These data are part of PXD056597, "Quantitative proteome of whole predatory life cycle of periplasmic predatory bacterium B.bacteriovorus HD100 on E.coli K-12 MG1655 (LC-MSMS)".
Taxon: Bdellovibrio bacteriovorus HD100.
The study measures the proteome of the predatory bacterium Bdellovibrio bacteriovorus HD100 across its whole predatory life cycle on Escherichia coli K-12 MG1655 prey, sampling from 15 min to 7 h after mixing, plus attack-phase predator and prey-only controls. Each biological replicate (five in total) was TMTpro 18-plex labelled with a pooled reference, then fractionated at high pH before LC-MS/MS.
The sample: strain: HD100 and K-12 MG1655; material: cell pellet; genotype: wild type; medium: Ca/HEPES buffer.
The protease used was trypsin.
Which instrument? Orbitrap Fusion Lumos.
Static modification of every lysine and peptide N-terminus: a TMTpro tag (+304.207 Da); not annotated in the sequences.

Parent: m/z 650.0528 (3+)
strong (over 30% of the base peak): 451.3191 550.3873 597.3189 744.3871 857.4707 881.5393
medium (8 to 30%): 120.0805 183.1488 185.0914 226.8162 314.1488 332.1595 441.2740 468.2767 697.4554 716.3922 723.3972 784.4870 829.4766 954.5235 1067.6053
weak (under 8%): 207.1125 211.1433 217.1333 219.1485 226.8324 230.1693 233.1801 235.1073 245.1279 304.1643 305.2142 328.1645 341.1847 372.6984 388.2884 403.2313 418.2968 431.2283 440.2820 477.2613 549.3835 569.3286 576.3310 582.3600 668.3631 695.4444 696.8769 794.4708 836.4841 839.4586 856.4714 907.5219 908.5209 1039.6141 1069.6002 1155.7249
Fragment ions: 451.32 (y1+) | 550.39 (y2+) | 697.46 (y3+) | 784.49 (y4+) | 881.54 (y5+) | 441.27 (y5++) | 468.28 (b1+) | 597.32 (b2+) | 744.39 (b3+) | 857.47 (b4+) | 954.52 (b5+) | 1067.61 (b6+) | 839.46 (b4-H2O+) | 440.28 (a1+) | 569.33 (a2+) | 716.39 (a3+) | 829.48 (a4+) | 1039.61 (a6+) | 183.15 (int. LP-CO) | 185.09 (int. PS) | 207.11 (int. SF-CO) | 211.14 (int. LP) | 235.11 (int. SF) | 314.15 (int. PSF-H2O) | 332.16 (int. PSF) | 431.23 (int. PSFV) | 120.08 (imm(F)) | 305.21 (cleaved tag)
Plausible peptides:
1. YEFLPIPSFVK, very strong, 99%
Chemical formula: C84[13C]14H148N14[15N]4O22; Theoretical neutral mass: 1947.1367 Da; Precursor mass error: -0.0 ppm; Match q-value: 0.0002; Source protein: Peptidase T (pepT, Q6MJ83); Residues the ladder does not order: none